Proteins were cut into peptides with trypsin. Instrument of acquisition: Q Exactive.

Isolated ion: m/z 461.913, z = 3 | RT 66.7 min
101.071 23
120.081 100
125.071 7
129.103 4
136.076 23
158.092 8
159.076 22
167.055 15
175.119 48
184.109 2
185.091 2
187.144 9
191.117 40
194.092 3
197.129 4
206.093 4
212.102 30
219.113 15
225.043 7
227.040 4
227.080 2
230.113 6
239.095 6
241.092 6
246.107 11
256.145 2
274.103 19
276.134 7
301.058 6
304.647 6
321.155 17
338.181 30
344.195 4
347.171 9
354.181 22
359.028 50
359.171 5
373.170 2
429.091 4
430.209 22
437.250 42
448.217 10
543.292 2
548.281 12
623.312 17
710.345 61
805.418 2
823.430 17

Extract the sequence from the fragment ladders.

Precursor (3+) at m/z 461.913: neutral mass 1382.717 Da.

y series from the C-terminal end, starting value H2O + H+ (19.018):
y1 175.119: +156.101 = R
y2 338.181: +163.062 = Y
y3 437.250: +99.069 = V
y4 623.312: +186.062 = E(+57.02)
y5 710.345: +87.033 = S
y6 823.430: +113.085 = L/I
MH+ - last y ion: 560.29 = an unassigned stretch

Beginning at a proton (1.007), read the b ions from the N-terminus:
b2 219.113: +218.106 = a gap consistent with A + F
b3 347.171: +128.058 = Q
b4 448.217: +101.046 = T

The complement of y 823.430 lies 113.08 from b 448.217: L/I

Result: {218.106}QTLLSE[Carbamidomethyl]VYR, incomplete where a mass is shown. L = Leu or Ile.

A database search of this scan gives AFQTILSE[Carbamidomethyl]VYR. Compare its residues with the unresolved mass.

The gap of 218.106 is AF, calculated 218.106.
Its calculated mass is 1382.719 Da, and the precursor gives 1382.717.

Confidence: 90%
Matched peaks: immonium F (120.081), y5 (710.345), y1 (175.119), y3 (437.250), a2 (191.117), y2 (338.181), QT-H2O internal (212.102), immonium Y (136.076), immonium Q (101.071), b4-H2O (430.209), SE[Carbamidomethyl] internal (274.103), y2-NH3 (321.155), y6 (823.430), y4 (623.312), b2 (219.113), SE[Carbamidomethyl]-CO internal (246.107), b4 (448.217), b3 (347.171), y1-NH3 (158.092), FQ internal (276.134), QT internal (230.113), y6-H2O (805.418), b5-H2O (543.292), SE[Carbamidomethyl]V internal (373.170)